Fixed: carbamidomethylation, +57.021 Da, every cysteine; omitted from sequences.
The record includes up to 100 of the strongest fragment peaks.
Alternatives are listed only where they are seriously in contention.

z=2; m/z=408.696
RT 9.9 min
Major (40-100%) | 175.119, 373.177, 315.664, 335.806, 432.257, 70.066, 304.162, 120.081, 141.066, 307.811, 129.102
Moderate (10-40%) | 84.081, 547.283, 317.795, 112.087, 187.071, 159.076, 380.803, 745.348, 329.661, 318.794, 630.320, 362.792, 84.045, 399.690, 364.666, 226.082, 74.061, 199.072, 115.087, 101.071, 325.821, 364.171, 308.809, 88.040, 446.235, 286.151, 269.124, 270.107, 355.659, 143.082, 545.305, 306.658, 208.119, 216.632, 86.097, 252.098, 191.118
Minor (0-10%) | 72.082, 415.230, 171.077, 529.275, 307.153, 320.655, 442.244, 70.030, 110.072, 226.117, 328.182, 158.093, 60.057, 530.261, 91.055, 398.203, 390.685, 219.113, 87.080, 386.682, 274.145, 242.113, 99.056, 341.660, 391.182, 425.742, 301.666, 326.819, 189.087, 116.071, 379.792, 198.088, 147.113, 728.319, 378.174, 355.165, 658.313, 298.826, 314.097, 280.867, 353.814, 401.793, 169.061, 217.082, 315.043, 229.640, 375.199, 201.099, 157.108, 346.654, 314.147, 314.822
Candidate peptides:
- DGPDKER [probable]
Modifications: none
Formula: C32H53N11O14
Explained intensity: 31%
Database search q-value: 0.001
Precursor neutral mass: 815.377 Da
Order not shown by the fragments: D1-P3
Ions assigned: imm(P) 70.066; imm(E-18) 84.045; imm(K-17) 84.081; a1 88.040; imm(R-17) 112.087; y1-18 157.108; y1-17 158.093; y1 175.119; a3 242.113; b3-18 252.098; b3 270.107; y4^2 274.145; y2-18 286.151; y2 304.162; internal-GPDK 398.203; precursor-18^2 399.690; y3-17 415.230; y3 432.257; y4-18 529.275; y4-17 530.261; y4 547.283

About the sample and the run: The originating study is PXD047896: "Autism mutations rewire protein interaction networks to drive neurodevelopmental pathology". This sample is of Homo sapiens origin. Recorded for this sample: method: Orbitrap Fusion Lumos, label-free. Enzymatic digestion was performed using trypsin. Fragmented by HCD.